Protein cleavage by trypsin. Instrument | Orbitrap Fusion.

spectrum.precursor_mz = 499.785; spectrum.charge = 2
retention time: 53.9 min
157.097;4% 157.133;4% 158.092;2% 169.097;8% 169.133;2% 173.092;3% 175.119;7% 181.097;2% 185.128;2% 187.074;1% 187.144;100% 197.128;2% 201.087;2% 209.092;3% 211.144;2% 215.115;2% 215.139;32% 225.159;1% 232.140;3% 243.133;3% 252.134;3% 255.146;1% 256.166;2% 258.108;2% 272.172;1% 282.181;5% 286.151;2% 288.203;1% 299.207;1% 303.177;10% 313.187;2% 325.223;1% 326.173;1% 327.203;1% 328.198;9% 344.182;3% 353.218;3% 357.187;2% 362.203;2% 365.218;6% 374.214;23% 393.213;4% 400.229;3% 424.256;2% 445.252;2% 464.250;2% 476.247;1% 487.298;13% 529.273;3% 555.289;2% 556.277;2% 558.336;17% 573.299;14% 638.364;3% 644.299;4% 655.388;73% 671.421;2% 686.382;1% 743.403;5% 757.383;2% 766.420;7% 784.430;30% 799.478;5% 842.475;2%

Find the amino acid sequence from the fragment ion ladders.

Neutral precursor mass: 997.555 Da, from m/z 499.785 at charge 2+.

y series read C-terminus first; origin at water plus a proton (19.018):
y1 175.119: +156.101 = R
y2 232.140: +57.021 = G
y3 303.177: +71.037 = A
y4 374.214: +71.037 = A
y5 487.298: +113.084 = L/I
y6 558.336: +71.038 = A
y7 655.388: +97.052 = P
y8 784.430: +129.042 = E
From the end of the y ladder to the whole peptide (MH+): 214.13 = tentatively L/I + T, order unknown

b series from the N-terminal end, starting value H+ (1.007):
b2 215.139: +214.132 = tentatively L/I + T, order unknown
b3 344.182: +129.043 = E

Combined: [214.132 Da]EPALAAGR. These steps give only the mass of each gap. Any L could be I.

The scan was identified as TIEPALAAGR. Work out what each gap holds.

TI weighs 214.132, for the gap of 214.132.
The whole peptide comes to 997.556 Da, against 997.555 measured.

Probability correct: 0.99
Labelled peaks: 175.119 y(1) | 232.140 y(2) | 303.177 y(3) | 374.214 y(4) | 487.298 y(5) | 558.336 y(6) | 655.388 y(7) | 328.198 y(7)^2+ | 784.430 y(8) | 215.139 b(2) | 344.182 b(3) | 158.092 y(1)-NH3 | 215.115 y(2)-NH3 | 286.151 y(3)-NH3 | 357.187 y(4)-NH3 | 638.364 y(7)-NH3 | 766.420 y(8)-H2O | 197.128 b(2)-H2O | 326.173 b(3)-H2O | 187.144 a(2) | 157.133 int AL-CO | 169.097 int PA | 185.128 int AL | 243.133 int IE | 282.181 int PAL | 327.203 int ALAA | 353.218 int PALA | 424.256 int PALAA
Probable second peptide in the scan: GVVGLPNGTGK, charge 2, m/z 499.79; its peaks: 157.097 b(2) | 256.166 b(3) | 313.187 b(4) | 362.203 y(4) | 476.247 y(5) | 573.299 y(6) | 686.382 y(7) | 743.403 y(8) | 842.475 y(9)